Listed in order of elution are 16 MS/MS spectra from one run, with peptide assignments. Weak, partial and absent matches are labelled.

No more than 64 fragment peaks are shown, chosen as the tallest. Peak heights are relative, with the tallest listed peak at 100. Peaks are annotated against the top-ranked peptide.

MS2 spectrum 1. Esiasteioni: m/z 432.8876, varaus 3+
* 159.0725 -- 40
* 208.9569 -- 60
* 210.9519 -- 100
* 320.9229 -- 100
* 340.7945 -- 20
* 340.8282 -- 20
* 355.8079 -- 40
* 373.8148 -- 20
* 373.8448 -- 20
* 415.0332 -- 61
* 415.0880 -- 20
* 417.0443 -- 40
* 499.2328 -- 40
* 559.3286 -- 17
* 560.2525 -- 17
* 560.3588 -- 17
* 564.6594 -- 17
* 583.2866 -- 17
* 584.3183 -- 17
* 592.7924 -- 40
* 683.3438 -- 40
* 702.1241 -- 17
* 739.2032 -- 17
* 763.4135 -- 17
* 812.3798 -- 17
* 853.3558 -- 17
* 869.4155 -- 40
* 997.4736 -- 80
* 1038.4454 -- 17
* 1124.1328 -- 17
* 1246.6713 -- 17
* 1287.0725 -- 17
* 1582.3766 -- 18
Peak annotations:
y6 683.3438
y7 +E 812.3798
y8 +G 869.4155
y9 +Q 997.4736
y9 2+ 499.2328
y11-H2O 2+ 583.2866
Top hit: ISVQGEEGVHNK, fair, 70%

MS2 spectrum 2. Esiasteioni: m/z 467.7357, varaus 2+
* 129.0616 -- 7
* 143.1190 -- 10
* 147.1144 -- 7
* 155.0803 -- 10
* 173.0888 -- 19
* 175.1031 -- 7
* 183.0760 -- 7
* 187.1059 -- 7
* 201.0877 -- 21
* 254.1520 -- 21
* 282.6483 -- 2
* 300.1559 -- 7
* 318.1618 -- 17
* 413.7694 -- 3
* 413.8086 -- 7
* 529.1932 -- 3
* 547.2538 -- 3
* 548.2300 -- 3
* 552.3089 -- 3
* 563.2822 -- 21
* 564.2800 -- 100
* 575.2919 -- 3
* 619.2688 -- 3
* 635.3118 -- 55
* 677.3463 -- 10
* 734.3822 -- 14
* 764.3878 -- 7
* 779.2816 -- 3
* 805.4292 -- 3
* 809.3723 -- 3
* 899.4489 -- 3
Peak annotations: no ion series assigned
Top hit: none found

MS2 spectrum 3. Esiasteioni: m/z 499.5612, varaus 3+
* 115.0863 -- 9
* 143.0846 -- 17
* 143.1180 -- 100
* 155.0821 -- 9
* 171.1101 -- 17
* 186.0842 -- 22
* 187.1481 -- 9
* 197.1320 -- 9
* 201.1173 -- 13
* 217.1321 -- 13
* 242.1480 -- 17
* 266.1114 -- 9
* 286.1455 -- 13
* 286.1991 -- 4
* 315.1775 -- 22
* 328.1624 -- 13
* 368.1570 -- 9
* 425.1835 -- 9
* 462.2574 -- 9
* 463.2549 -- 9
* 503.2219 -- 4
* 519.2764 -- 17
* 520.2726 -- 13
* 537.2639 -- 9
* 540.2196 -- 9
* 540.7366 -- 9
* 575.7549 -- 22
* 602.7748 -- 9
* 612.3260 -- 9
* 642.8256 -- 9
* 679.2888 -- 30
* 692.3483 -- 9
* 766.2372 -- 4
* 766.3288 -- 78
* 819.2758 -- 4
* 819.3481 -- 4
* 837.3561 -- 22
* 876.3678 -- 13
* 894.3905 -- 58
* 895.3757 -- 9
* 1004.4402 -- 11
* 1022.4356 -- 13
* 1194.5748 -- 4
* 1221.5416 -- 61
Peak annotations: no ion series assigned
Top hit: no reliable match

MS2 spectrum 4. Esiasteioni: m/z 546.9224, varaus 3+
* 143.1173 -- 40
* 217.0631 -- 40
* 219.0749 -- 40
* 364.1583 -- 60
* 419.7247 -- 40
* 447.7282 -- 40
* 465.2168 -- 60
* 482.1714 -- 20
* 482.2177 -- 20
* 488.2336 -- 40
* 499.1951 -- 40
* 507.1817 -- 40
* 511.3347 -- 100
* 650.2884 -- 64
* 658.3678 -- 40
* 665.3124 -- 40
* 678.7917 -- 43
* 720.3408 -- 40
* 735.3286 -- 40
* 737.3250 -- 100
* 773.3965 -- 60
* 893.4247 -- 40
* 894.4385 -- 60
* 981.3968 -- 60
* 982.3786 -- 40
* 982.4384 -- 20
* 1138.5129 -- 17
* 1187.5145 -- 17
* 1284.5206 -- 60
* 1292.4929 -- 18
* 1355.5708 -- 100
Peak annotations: no ion series assigned
Top hit: unassigned

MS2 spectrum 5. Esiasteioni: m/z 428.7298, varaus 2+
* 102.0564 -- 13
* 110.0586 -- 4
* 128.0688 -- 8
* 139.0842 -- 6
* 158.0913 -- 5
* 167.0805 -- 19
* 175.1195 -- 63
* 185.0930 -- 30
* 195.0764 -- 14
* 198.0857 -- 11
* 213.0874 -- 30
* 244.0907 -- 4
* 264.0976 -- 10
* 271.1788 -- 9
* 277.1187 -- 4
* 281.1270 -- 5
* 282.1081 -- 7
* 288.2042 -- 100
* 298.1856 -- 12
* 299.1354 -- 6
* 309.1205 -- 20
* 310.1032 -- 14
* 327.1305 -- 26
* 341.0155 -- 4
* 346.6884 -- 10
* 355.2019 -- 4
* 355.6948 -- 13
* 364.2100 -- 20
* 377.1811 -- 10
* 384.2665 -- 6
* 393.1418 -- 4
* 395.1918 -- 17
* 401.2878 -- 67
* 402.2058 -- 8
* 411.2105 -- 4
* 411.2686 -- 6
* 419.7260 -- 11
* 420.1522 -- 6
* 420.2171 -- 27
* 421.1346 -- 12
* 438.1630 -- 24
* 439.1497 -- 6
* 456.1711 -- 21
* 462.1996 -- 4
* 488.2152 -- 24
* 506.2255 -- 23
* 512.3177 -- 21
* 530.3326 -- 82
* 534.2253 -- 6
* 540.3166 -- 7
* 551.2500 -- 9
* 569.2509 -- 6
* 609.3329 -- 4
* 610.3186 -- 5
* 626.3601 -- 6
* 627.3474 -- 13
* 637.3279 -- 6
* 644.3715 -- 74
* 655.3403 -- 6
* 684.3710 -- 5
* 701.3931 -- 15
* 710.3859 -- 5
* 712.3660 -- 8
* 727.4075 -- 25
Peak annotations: no ion series assigned
Top hit: none found

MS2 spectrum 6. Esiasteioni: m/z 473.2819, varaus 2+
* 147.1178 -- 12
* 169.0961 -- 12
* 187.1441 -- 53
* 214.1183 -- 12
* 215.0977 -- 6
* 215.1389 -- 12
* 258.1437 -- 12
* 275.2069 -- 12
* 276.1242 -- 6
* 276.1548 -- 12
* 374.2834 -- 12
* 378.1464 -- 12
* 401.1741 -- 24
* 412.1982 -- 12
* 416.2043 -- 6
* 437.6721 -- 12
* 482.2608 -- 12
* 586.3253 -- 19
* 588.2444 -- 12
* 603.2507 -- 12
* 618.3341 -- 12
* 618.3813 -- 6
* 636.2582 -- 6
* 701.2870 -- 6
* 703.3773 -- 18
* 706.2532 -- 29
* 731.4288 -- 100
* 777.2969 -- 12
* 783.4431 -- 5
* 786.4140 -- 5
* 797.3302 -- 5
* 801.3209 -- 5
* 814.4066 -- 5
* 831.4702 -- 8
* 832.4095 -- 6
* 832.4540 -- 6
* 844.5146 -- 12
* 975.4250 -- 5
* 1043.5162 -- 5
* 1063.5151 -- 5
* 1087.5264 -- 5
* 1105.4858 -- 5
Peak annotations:
y2 +KK 275.2069
y6 731.4288
y7 +L 844.5146
b2 +TL 215.1389
a2 187.1441
Top hit: TLLEDVKK, fair, 80%

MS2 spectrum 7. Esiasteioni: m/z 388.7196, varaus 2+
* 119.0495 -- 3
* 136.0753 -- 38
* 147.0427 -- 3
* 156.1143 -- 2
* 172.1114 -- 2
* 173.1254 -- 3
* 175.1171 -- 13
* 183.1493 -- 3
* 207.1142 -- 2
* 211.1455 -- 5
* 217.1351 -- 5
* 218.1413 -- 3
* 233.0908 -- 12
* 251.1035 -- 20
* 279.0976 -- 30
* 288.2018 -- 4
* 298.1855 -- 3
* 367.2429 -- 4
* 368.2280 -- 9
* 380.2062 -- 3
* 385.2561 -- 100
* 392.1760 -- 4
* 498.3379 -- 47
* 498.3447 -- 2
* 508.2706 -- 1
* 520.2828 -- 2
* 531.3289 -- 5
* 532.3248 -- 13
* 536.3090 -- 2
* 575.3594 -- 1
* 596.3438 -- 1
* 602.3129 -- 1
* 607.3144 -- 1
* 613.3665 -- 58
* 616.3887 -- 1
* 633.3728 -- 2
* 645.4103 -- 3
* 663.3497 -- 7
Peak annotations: no ion series assigned
Top hit: no reliable match

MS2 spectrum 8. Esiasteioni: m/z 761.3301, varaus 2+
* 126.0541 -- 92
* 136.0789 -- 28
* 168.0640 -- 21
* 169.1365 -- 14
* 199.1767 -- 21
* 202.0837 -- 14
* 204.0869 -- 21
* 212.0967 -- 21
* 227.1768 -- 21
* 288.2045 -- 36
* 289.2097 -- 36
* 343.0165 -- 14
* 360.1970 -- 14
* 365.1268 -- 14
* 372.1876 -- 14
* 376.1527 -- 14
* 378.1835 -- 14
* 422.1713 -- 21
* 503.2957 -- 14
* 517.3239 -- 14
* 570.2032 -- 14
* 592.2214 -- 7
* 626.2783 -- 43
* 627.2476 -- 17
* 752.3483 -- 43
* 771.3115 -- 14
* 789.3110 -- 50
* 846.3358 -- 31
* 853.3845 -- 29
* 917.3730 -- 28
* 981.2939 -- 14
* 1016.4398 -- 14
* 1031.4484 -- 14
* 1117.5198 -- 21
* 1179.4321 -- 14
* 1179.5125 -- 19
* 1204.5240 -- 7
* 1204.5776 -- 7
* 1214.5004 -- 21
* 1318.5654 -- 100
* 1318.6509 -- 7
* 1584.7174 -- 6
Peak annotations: no ion series assigned
Top hit: no peptide assigned

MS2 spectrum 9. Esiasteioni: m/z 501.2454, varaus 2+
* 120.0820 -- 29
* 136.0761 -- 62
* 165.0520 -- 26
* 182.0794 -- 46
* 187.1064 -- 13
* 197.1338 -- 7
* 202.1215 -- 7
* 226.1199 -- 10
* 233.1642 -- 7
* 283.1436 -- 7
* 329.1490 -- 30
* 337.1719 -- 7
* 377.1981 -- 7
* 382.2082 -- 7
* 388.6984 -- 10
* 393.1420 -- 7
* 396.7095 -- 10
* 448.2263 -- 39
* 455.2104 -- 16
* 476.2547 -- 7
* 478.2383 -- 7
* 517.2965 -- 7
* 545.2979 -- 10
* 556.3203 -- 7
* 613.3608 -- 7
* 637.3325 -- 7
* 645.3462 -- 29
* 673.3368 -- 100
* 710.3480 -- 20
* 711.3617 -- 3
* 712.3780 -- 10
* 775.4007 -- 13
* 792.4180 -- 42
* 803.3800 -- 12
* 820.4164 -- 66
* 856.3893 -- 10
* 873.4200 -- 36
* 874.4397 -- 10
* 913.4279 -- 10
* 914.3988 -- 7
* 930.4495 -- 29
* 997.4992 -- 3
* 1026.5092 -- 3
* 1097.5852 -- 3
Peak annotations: no ion series assigned
Top hit: none found

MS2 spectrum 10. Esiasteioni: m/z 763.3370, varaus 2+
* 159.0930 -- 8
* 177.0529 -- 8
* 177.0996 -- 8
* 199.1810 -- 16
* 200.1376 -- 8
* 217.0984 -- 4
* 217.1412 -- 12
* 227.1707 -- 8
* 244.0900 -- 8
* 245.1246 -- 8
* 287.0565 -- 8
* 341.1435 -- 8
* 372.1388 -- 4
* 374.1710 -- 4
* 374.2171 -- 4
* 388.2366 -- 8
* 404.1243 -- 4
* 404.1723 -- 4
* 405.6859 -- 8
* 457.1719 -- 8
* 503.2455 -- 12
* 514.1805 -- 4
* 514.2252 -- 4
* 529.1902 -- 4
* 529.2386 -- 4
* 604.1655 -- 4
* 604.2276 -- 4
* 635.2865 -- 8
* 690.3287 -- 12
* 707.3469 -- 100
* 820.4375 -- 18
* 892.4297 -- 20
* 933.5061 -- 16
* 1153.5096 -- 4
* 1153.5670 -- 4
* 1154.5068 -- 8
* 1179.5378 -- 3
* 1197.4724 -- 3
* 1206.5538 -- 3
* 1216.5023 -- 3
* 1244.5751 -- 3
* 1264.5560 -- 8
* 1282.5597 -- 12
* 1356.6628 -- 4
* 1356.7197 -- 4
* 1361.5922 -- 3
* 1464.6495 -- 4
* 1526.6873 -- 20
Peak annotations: no ion series assigned
Top hit: no confident match

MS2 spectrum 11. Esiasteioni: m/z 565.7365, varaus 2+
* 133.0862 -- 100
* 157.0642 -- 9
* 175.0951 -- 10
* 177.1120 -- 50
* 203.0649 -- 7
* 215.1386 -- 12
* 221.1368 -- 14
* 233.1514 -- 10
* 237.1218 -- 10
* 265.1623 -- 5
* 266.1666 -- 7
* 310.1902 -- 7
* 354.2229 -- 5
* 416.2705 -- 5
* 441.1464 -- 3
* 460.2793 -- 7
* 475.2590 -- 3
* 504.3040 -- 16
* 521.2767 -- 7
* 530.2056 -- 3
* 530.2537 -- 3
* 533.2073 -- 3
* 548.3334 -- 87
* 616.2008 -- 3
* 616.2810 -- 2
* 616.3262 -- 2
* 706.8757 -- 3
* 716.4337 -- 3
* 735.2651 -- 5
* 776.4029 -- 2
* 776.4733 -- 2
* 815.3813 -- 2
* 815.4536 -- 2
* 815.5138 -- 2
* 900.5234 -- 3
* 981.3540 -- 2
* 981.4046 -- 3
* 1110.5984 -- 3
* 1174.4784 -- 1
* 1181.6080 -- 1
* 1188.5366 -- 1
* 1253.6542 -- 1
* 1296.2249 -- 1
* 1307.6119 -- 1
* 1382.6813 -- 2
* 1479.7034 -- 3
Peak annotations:
y2 +TL 233.1514
b2 +SD 203.0649
b7 735.2651
y2-H2O 215.1386
b9-H2O 981.3540
Top hit: SDDGTC[+57.0215]VYTL, fair, 65%

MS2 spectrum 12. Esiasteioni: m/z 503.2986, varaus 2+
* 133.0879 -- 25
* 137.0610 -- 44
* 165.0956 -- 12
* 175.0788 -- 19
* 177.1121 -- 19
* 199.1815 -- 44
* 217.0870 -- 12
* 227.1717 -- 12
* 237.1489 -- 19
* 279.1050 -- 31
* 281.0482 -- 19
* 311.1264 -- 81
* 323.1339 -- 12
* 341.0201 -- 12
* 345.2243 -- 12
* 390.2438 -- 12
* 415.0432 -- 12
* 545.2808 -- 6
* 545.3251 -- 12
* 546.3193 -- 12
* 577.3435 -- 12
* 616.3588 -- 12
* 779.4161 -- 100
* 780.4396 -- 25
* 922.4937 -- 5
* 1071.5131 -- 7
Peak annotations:
y4 545.3251
y5 +A 616.3588
y6 +Y 779.4161
b2 +IL 227.1717
b3 +Y 390.2438
a2 199.1815
Top hit: ILYAWAIR, tentative, 50%

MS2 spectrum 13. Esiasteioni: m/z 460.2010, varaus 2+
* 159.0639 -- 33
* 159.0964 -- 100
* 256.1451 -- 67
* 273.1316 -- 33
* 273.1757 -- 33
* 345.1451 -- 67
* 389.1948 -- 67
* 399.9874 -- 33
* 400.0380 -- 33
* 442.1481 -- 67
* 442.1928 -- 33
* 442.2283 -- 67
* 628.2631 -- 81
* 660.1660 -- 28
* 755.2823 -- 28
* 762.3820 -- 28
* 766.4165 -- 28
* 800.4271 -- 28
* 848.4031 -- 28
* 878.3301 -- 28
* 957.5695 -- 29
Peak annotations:
b4 345.1451
b5 +P 442.1928
b6 +W 628.2631
Top hit: TGDAPWWS, tentative, 45%

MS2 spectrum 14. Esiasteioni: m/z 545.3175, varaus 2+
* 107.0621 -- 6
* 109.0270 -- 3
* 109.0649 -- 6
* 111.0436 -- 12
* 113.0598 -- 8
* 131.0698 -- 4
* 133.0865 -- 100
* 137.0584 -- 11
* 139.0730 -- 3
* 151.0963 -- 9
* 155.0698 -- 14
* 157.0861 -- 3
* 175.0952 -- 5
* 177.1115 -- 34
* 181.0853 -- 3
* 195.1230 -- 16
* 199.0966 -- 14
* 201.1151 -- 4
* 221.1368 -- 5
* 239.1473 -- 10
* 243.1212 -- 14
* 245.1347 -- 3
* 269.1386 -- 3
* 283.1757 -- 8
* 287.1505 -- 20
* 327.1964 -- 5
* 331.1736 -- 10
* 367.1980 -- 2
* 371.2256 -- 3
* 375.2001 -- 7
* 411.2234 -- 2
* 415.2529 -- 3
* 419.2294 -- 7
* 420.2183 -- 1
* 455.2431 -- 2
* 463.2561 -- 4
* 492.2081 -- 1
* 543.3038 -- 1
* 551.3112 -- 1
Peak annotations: no ion series assigned
Top hit: unidentified

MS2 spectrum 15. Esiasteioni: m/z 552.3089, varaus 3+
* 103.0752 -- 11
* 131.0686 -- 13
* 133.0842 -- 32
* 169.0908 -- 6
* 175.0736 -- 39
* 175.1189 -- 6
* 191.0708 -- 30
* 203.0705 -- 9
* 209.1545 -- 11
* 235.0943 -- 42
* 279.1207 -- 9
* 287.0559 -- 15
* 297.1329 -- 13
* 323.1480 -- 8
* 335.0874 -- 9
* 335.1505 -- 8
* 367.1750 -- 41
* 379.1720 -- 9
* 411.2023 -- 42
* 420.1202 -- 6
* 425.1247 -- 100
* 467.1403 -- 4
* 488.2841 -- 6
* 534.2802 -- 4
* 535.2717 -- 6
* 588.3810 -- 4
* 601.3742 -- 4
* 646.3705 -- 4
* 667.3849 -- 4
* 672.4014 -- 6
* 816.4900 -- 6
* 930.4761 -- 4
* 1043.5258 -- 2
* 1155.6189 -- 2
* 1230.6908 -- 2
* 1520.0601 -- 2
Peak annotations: no ion series assigned
Top hit: none found

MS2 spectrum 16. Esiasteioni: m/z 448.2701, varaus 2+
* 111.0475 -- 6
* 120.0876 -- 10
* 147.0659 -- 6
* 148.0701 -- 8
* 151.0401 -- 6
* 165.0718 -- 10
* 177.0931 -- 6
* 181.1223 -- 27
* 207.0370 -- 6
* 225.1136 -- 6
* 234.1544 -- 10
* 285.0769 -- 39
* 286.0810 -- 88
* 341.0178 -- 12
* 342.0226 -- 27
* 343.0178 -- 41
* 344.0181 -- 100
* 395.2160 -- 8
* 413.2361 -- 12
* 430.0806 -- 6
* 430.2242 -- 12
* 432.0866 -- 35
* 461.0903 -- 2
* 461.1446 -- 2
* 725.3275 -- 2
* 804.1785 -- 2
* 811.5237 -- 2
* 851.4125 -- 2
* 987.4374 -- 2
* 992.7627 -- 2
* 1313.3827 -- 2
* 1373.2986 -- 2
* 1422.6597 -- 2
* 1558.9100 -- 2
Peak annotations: no ion series assigned
Top hit: not identified

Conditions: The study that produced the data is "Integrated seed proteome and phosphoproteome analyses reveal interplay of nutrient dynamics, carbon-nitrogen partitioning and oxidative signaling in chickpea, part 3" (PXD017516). Sample: Cicer arietinum. The proteins underwent trypsin digestion. Mass spectrometer used: TripleTOF 6600.